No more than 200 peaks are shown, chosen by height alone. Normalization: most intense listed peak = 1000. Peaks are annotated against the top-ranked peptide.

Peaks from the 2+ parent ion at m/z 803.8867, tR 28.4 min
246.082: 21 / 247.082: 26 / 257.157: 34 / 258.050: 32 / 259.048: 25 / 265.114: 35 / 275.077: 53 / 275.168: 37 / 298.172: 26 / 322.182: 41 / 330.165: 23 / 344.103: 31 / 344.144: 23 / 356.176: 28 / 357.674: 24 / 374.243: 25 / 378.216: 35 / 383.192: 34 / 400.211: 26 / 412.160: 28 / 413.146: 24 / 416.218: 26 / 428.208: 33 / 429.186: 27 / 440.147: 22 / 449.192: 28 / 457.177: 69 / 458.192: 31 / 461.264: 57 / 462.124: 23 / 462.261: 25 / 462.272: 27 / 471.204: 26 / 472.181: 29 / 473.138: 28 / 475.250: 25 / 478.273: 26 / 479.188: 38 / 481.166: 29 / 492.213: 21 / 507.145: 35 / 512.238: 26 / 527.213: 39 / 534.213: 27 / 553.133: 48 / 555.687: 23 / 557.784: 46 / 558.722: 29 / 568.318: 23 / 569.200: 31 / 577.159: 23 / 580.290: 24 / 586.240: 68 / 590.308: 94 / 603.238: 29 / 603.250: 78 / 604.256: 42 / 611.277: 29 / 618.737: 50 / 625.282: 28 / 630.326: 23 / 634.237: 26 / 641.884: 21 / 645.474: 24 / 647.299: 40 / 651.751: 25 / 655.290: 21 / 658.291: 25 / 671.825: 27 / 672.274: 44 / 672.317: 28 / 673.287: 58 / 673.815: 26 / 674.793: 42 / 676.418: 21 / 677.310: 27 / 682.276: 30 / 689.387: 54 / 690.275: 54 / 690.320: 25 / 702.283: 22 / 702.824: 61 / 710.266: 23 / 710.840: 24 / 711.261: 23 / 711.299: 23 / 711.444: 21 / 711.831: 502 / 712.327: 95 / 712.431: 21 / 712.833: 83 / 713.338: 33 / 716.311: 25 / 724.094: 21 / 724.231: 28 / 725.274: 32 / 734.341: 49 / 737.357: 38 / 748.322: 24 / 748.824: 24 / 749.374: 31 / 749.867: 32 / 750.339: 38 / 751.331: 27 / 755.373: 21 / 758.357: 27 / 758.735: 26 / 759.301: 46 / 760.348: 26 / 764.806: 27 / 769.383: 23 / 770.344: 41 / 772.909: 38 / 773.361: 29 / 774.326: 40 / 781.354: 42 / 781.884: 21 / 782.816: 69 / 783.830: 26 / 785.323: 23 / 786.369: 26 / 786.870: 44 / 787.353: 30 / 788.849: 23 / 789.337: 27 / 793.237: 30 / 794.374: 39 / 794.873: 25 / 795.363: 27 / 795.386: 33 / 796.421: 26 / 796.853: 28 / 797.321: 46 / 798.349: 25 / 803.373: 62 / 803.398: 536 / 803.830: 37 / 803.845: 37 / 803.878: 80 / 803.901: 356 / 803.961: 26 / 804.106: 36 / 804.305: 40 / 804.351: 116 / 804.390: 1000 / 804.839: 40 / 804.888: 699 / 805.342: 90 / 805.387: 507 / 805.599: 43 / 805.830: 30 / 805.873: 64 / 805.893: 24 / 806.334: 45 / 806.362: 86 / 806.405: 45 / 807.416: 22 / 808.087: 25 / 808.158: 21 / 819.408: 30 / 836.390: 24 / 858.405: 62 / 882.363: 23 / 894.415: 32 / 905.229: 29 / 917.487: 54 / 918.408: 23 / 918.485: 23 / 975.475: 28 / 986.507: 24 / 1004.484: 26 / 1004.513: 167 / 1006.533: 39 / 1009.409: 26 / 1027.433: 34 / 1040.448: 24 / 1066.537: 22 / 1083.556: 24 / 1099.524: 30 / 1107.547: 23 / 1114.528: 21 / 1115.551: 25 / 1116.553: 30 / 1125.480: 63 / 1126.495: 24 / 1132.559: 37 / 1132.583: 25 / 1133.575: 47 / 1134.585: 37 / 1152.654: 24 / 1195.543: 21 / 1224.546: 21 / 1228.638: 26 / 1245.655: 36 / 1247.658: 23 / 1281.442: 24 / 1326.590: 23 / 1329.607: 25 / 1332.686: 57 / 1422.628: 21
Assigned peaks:
mz,ion
247.08,a2
257.16,y2-H2O
258.05,b2-NH3
275.08,b2
275.17,y2
344.10,b3-H2O
344.14,int(DVE)
457.18,b4-H2O
461.26,y4
462.27,y4 isotope
557.78,y10-H2O^2+
590.31,y5
603.25,b5
604.26,b5 isotope
672.27,b6-H2O
690.28,b6
795.36,precursor-NH3^2+
803.88,precursor^2+
917.49,y8
918.49,y8 isotope
986.51,y9-H2O
1004.51,y9
1115.55,y10-NH3
1116.55,y10-NH3 isotope
1132.58,y10
1228.64,y11-NH3
1245.66,y11
1332.69,y12
Putative IDs: {"NC(+57.02)SLQSIDVESVQK": "99%"}
PTMs: carbamidomethylation on C2 | Precursor mass error: -5.0 ppm | Observed mass: 1605.759 Da | Order not shown by the fragments: N1-C2, I7-V9, S11-V12, Q13-K14

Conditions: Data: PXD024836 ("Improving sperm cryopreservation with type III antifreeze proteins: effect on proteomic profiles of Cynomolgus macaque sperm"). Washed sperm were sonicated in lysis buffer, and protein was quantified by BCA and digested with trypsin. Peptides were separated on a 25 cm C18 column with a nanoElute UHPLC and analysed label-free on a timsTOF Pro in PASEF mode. Sample conditions: organism: Macaca fascicularis; material: sperm. Protease for the digest: trypsin. Spectra were acquired on timsTOF Pro.